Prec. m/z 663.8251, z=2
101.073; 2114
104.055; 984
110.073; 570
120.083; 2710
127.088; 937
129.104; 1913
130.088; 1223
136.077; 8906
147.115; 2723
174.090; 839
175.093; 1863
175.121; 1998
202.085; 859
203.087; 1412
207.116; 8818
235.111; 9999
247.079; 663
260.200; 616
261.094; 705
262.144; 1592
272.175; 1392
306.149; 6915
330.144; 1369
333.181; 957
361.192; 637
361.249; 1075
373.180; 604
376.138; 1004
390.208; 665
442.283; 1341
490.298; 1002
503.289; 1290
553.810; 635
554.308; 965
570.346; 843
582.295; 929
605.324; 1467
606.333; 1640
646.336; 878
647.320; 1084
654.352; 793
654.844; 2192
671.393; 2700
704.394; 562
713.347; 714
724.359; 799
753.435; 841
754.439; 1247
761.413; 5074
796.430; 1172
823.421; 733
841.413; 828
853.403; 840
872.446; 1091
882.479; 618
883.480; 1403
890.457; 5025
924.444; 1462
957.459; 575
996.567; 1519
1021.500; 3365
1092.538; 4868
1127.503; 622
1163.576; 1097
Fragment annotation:
104.055,imm. M
129.104,y1-H2O
130.088,y1-NH3
136.077,imm. Y
147.115,y1
175.093,internal-AM-CO
203.087,internal-AM
207.116,a2
235.111,b2
260.200,y2
261.094,internal-ME
306.149,b3
361.249,y3
490.298,y4
582.295,y11++
605.324,y5
704.394,y6
761.413,y7
872.446,y8-H2O
890.457,y8
1021.500,y9
1092.538,y10
1163.576,y11
Proposed peptide: YAAMEGVDETIK
Confidence: firm, 99%
Other possibilities: nothing close
Chemical formula: C57H91N13O21S
Calculated monoisotopic mass: 1325.6173 Da
Error: +13.8 ppm
Explained intensity: 61%
Cleavages seen: 11 of 11
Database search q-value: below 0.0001
Observed mass: 1325.636 Da
Order not shown by the fragments: none

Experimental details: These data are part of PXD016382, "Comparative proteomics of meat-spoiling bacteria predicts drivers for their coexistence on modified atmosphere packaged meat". The sample: material: bacterial cells; medium: meat simulation medium; time: exponential growth phase. The proteins underwent trypsin digestion. Fragment spectra were generated by HCD and measured on Q Exactive HF-X.